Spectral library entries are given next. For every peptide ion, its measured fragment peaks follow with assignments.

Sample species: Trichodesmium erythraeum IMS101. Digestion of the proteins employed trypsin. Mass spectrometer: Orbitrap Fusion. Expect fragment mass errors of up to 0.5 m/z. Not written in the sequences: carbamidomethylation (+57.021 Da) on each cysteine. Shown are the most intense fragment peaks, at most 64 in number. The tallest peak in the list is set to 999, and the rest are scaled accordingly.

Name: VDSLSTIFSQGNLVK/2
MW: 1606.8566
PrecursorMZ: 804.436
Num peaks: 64
136.0 142
147.1 151 y1
173.1 199
175.0 185
185.1 135
187.1 204 a2
201.1 161
203.1 141
215.1 505 b2
246.2 151 y2
270.2 215
284.1 455 b3-H2O
285.1 259
302.1 461 b3
329.1 150
353.1 140
369.1 174
371.1 152
385.2 225
387.2 209 a4
397.2 200 b4-H2O
403.2 223
414.1 147
415.2 168 b4
450.2 164
456.2 207
461.2 144
468.1 163
474.3 143 a5
482.1 156
500.3 180
530.3 295 y5
531.2 162
568.3 145
572.4 157
582.2 141
599.3 171
647.3 172
678.4 162
703.5 203
726.2 291
729.1 161
745.4 432 y7
746.4 392
753.3 200
763.4 190
763.9 999
764.4 552
764.9 549
773.4 151
837.0 278
842.9 138
892.4 661 y8
893.5 467 y8 M+1
894.4 156
895.0 152
1001.5 135
1005.5 360 y9
1006.5 144 y9 M+1
1071.6 157
1158.6 163
1193.6 243 y11
1194.6 233
1195.5 138
Match confidence: 99%

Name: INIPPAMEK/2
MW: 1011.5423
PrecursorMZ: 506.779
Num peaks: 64
129.1 247 y1-H2O
136.1 365
147.1 216 y1
157.2 252
175.1 289
183.2 142
185.1 375
187.1 129
195.1 115
200.1 157 a2
211.1 222 b2-NH3
228.2 740 b2
229.1 165
244.0 128
276.2 119 y2
336.6 134
339.2 148
341.2 238 b3
359.2 125
360.1 117
361.1 198
372.1 115
385.2 117
390.3 125
397.1 184
407.1 185 y3
413.2 115
422.1 137
440.1 121
445.2 118
460.2 136 y4-H2O
478.1 145 y4
487.2 316
488.3 147
498.1 118
514.2 120
526.3 175
543.7 150
544.2 330
574.3 311
575.2 334 y5
576.2 159 y5 M+1
577.3 125
585.3 419
586.3 214
591.2 273
593.4 127
609.9 125
610.2 143
617.3 360
627.4 208
655.3 140 y6-NH3
672.3 999 y6
673.3 518 y6 M+1
674.4 162
691.3 232
715.4 185
750.3 191
768.3 114
785.3 122 y7
798.4 204
828.4 278
875.4 140
899.5 132 y8
Match confidence: 99%

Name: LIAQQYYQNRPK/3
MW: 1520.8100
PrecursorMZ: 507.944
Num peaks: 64
129.1 267 y1-H2O
136.0 449 imm(Y)
142.7 210
143.1 890
147.1 358 y1
175.1 268
183.1 293
198.9 418
199.2 915 a2
200.1 724
213.0 250
227.1 351 b2
240.1 209
244.1 424 y2
324.1 269
342.1 250
358.3 205
359.2 259 b6 2+
388.2 199
396.0 249
400.2 282 y3
403.2 204 y6 2+
419.2 332
454.3 255
458.2 300
485.2 201 y7 2+
503.3 251
514.3 410 y4
517.4 292
539.7 240
540.2 446
549.2 240 y8 2+
559.3 977
560.3 533
562.2 199 b9 2+
587.8 305
604.3 460
604.8 319
610.3 291
613.3 265 y9 2+
622.7 210
625.3 248 y5-NH3
630.8 244 b10-H2O 2+
642.3 847 y5
643.4 290 y5 M+1
646.4 201
648.3 376
648.7 493 y10 2+
649.2 225
654.2 205
672.4 229
697.3 243
787.4 237
788.4 358
805.4 999 y6
806.4 592 y6 M+1
807.4 205
844.5 841
845.4 397
968.4 893 y7
969.4 414 y7 M+1
1079.5 236 y8-NH3
1096.5 839 y8
1097.5 710 y8 M+1
Match confidence: 99%

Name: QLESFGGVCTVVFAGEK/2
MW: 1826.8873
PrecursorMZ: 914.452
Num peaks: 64
147.1 74 y1
196.2 67
197.1 224
199.1 96
214.2 191 a2
215.2 56
224.2 115 b2-H2O
225.2 146 b2-NH3
242.1 128 b2
267.2 477
276.1 91 y2
295.1 515
296.1 68
333.1 176 y3
338.2 56
343.2 68 a3
353.2 98 b3-H2O
354.1 107 b3-NH3
361.1 62
371.1 151 b3
394.1 150
404.2 188 y4
405.2 93
413.1 55
414.2 61
423.1 82
424.2 70
439.2 70
440.1 77 b4-H2O
441.2 89 b4-NH3
447.2 54
551.3 344 y5
552.2 130 y5 M+1
553.2 138
554.2 59
556.2 58
559.3 73
569.3 56
574.2 56
650.3 189 y6
651.4 84 y6 M+1
666.3 122
749.4 91 y7
845.4 79
850.4 93 y8 or y16 2+
862.4 999
863.4 394
864.4 60
977.5 57
1010.5 190 y9
1011.4 81 y9 M+1
1091.5 106 y10-H2O
1092.5 58
1166.5 113 y11
1220.5 150
1221.5 77
1223.6 175 y12
1224.6 125 y12 M+1
1225.4 57
1335.5 217
1336.6 154
1434.6 123
1435.6 86
1533.7 60
Match confidence: 99%